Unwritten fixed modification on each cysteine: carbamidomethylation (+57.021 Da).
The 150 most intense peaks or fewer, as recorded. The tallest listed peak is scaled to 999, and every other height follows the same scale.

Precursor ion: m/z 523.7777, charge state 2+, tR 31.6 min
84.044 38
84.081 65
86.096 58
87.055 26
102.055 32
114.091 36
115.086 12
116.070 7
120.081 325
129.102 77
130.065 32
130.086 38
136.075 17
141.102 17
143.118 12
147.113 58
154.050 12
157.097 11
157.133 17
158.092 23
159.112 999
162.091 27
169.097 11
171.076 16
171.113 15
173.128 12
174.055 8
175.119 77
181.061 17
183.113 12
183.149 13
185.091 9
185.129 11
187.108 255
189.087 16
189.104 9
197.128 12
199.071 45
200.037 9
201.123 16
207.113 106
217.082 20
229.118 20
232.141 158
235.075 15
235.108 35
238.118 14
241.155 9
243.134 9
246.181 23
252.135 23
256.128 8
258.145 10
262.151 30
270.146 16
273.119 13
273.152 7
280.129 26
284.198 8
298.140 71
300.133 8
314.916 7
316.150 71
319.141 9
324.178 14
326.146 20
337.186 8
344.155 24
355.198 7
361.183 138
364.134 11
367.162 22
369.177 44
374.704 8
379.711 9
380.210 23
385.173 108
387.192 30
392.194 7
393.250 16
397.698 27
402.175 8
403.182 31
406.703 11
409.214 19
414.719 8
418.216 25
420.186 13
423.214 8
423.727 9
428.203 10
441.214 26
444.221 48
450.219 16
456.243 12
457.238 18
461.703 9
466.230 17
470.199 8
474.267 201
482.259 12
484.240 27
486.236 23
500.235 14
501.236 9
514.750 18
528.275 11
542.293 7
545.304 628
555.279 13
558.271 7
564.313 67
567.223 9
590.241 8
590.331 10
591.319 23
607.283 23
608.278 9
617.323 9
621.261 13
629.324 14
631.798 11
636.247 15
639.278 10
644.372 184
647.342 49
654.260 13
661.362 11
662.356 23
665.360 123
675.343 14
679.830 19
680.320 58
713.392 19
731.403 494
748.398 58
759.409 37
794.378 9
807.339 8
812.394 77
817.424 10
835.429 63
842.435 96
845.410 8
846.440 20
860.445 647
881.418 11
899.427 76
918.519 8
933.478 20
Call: SVESVAIEGR
Probability: 0.99
Modifications: none | Theoretical neutral mass: 1045.5404 Da | Matched intensity: 63% | Bonds covered: 8 of 9 | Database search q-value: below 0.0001 | Protein: ABC transporter I member 10 (KIW84_052005, A0A9D4WQY7) | Residues: 42-51 | Measured neutral mass: 1045.541 Da | Stretches of unproven order: S1-V2
Peak identities: imm(E-H2O) = 84.044 | imm(L/I) = 86.096 | imm(E) = 102.055 | internal VA-CO = 143.118 | internal AI-CO = 157.133 | y1-NH3 = 158.092 | a2 = 159.112 | b2-H2O = 169.097 | internal VA = 171.113 | y1 = 175.119 | internal AI = 185.129 | b2 = 187.108 | internal ES-CO = 189.087 | internal ES-H2O = 199.071 | internal VE-CO = 201.123 | internal ES = 217.082 | internal VE = 229.118 | y2 = 232.141 | internal IE = 243.134 | internal SVA = 258.145 | y5²⁺ = 273.152 | internal VAI = 284.198 | b3-H2O = 298.140 | b3 = 316.150 | y3-NH3 = 344.155 | y3 = 361.183 | b4-H2O = 385.173 | b4 = 403.182 | y4-NH3 = 457.238 | y4 = 474.267 | b5-H2O = 484.240 | y5-NH3 = 528.275 | y5 = 545.304 | b6-H2O = 555.279 | y6 = 644.372 | y7-H2O = 713.392 | y7 = 731.403 | y8-H2O = 842.435 | y8 = 860.445
Apparently also in the isolation window: FSM(ox)TGNFVK/2 at m/z 523.75, with y1 = 147.113 | b2 = 235.108 | y2 = 246.181 | y3 = 393.250 | y5 = 564.313 | y6 = 665.360 | y7 = 812.394 | y8 = 899.427

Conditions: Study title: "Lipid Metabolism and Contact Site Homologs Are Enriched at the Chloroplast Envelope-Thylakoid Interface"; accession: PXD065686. The biological source of the sample is Lathyrus oleraceus. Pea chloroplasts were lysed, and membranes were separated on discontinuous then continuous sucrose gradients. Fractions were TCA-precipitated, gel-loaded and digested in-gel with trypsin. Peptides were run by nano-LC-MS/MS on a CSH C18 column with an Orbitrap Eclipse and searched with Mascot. Sample conditions: material: chloroplast membrane fraction; extract: sucrose gradient membrane fraction, in-gel tryptic digest. Peptides were generated by digestion with trypsin. Spectra were acquired on Orbitrap Eclipse.